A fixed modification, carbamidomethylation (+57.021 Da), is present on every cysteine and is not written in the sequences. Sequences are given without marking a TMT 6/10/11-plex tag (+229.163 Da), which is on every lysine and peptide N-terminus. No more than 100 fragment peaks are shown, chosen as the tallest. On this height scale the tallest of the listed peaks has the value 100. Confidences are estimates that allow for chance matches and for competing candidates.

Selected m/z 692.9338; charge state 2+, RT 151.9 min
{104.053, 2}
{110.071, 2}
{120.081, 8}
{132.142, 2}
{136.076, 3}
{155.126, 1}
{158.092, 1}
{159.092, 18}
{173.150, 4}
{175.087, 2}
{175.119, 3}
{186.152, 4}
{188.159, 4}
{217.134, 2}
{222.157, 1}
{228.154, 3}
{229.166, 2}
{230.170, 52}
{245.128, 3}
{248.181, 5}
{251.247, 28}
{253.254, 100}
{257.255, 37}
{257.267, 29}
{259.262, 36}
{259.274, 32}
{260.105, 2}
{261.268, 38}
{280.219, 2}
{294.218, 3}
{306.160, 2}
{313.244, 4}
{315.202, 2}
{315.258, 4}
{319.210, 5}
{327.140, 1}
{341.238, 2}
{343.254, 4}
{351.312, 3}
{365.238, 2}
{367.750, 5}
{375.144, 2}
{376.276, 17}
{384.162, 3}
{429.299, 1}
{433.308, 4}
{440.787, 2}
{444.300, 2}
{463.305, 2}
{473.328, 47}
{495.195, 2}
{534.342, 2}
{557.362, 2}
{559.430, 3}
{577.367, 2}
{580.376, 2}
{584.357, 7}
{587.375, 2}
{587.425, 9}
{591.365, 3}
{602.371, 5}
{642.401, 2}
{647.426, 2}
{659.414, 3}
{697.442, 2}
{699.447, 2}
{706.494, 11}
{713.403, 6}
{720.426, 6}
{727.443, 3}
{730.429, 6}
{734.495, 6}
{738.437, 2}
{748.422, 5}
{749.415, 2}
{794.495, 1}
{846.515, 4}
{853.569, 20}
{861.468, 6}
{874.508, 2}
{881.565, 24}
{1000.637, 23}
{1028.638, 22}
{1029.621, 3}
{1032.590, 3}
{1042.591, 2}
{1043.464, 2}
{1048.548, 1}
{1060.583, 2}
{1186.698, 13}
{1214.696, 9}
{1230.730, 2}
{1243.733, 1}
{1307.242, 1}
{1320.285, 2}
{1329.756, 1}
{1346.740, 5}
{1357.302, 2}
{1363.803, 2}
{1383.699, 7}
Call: ITFFIASK (0.90)
Mods: only the fixed ones | Mass error: -0.1 ppm | Share of listed intensity explained: 13% | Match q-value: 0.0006 | Taxon: Mytilus galloprovincialis | Measured neutral mass: 1383.853 Da
What each peak is: tag ion at 230.170; y1 at 376.276; immonium F at 120.081; b4-H2O at 720.426; a1 at 315.258; b1 at 343.254; b3 at 591.365; y3 at 534.342; y2 at 463.305; y4 at 647.426; b2 at 444.300; b4 at 738.437; y5 at 794.495
Apparently also in the isolation window: KFFFWMQEPK [z=3] - y2 at 473.328; y3 at 602.371; y4 at 730.429; b2 at 734.495; y5 at 861.468; b3 at 881.565

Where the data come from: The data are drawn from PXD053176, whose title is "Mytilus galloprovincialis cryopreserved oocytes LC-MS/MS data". The sample material stems from Mytilus galloprovincialis. Conditions of this sample: material: oocytes; multiplexed conditions: seawater control, DMSO 1.5 M, ethylene glycol 1.5 M, each cryoprotectant with flash freezing or monitored slow freezing; fraction: 8. Protein digestion was performed with trypsin. The instrument used was LTQ Orbitrap Elite.